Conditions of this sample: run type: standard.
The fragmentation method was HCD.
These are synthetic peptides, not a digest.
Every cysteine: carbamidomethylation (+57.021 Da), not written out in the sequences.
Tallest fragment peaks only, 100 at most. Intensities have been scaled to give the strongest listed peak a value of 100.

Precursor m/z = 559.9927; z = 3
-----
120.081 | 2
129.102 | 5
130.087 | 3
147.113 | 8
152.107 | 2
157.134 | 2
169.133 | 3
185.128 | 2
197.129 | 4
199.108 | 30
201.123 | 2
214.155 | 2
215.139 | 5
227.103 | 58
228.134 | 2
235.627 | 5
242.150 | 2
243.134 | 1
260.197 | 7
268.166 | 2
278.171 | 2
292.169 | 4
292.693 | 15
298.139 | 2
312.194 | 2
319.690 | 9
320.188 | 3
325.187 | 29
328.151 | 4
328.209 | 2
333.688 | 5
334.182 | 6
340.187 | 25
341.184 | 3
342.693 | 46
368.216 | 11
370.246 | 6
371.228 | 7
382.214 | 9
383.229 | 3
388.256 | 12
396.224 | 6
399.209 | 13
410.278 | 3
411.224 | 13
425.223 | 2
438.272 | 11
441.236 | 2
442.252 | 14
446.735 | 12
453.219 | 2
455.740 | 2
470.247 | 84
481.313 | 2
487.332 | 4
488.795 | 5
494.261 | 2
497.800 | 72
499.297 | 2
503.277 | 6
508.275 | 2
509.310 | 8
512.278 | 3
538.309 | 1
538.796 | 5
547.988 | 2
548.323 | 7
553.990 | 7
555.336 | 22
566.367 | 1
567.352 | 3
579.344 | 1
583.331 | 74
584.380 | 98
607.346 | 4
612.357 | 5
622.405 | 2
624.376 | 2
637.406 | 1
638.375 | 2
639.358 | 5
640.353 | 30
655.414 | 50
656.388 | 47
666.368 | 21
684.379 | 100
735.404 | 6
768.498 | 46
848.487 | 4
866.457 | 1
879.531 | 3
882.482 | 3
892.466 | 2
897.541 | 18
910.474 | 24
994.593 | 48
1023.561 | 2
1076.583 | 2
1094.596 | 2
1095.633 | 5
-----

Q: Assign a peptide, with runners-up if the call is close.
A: RAGNALTPELAPVQIK - secure, 99%

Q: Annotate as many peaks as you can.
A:
684.38 → b7+
584.38 → y5+
470.25 → b5+
583.33 → b6+
497.80 → y9++
227.10 → internal PE
655.41 → y6+
994.59 → y9+
656.39 → a7+
768.50 → y7+
342.69 → b7++
199.11 → internal TP
325.19 → internal PVQ
340.19 → internal PEL
910.47 → b9+
555.34 → a6+
666.37 → b7-H2O+
897.54 → y8+
292.69 → y5++
442.25 → a5+
411.22 → internal PELA
399.21 → b4+
388.26 → y3+
446.74 → b9-H2O++
438.27 → internal PVQI
382.21 → b8-H2O++
147.11 → y1+
260.20 → y2+
548.32 → y10++
371.23 → y3-NH3+
553.99 → p-H2O+++
334.18 → b7-NH3++
396.22 → internal APVQ
503.28 → b10-H2O++
370.25 → y3-H2O+
488.80 → y9-H2O++
333.69 → b7-H2O++
129.10 → y1-H2O+
235.63 → b5++
215.14 → internal LT
538.80 → b11-H2O++
1095.63 → y10+
197.13 → internal PV
328.15 → internal TPE
292.17 → b6++
607.35 → internal PELAPV
879.53 → y8-H2O+
169.13 → internal PV-CO
383.23 → internal ALTP
567.35 → y5-NH3+
882.48 → a9+
512.28 → b10++
130.09 → y1-NH3+
1023.56 → b10+
892.47 → b9-H2O+
214.16 → internal QI-CO
242.15 → internal QI
1094.60 → b11+
441.24 → internal LTPE
455.74 → b9++
157.13 → internal AL-CO
508.28 → internal PELAP
328.21 → y6++
1076.58 → b11-H2O+
312.19 → internal LTP
453.22 → b5-NH3+
185.13 → internal AL
228.13 → internal VQ
268.17 → internal APV
243.13 → internal EL

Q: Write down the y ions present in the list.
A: y1, y2, y3, y5, y6, y7, y8, y9 and y10.

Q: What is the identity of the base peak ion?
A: The identity of the m/z 684.379 peak is b7+: the first 7 residues (RAGNALT), charge 1+.